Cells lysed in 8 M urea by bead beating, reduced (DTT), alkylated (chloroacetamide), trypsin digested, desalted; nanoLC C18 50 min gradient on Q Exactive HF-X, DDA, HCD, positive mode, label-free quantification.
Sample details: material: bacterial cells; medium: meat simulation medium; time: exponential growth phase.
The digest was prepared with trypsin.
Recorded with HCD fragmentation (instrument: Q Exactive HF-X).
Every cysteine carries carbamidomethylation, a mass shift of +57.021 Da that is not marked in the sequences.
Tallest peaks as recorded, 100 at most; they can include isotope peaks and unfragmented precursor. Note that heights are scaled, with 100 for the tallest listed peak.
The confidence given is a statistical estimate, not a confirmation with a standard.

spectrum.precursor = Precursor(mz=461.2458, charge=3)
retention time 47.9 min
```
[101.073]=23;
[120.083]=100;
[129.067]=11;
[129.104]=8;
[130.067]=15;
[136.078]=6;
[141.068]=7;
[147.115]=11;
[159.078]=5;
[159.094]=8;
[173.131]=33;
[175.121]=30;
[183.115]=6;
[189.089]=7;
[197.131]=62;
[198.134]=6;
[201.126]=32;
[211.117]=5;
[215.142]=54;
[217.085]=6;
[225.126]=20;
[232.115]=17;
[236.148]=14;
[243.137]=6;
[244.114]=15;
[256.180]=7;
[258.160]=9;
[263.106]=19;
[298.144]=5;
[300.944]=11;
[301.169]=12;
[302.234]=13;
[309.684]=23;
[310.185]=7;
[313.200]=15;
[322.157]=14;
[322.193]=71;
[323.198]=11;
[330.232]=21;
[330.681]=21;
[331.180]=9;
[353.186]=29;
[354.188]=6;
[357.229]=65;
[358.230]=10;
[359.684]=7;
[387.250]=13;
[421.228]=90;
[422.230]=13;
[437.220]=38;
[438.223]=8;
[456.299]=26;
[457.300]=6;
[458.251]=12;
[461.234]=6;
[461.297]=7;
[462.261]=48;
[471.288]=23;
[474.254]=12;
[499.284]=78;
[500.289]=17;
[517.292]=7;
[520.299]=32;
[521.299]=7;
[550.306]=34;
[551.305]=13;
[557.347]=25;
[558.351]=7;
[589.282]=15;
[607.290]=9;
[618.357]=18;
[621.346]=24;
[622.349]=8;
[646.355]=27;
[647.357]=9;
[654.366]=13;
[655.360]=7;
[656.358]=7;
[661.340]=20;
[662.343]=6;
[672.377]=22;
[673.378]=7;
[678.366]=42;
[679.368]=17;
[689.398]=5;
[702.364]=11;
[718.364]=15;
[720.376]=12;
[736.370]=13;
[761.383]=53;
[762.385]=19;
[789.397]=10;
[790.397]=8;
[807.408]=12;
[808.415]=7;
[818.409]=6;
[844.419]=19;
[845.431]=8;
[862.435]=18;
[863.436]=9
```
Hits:
* RVGWFDTVVM[+15.9949]R (prob. 99%)
Mods: oxidation on M10 | Molecular formula: C62H96N18O16S | Calculated monoisotopic mass: 1380.6972 Da | Error: +13.2 ppm | Share of listed intensity explained: 45% | Bonds covered: 9 of 10 | Observed mass: 1380.716 Da
Fragment annotation: F immonium = 120.083, W immonium = 159.094, y1 = 175.121, y3++ = 211.117, b2 = 256.180, y2-CH4SO = 258.160, b3 = 313.200, y2 = 322.157, y3-CH4SO = 357.229, y3-CH4SO M+1 = 358.230, y6-H2O++ = 359.684, y3 = 421.228, y3 M+1 = 422.230, y4-CH4SO = 456.299, y4-CH4SO M+1 = 457.300, a4 = 471.288, b4 = 499.284, b4 M+1 = 500.289, y4 = 520.299, y4 M+1 = 521.299, y5-CH4SO = 557.347, y5-CH4SO M+1 = 558.351, a5 = 618.357, y5 = 621.346, y5 M+1 = 622.349, b5 = 646.355, b5 M+1 = 647.357, y6-CH4SO = 672.377, y6-CH4SO M+1 = 673.378, y6-H2O = 718.364, y6 = 736.370, b6 = 761.383, b6 M+1 = 762.385, b7-H2O = 844.419, b7 = 862.435, b7 M+1 = 863.436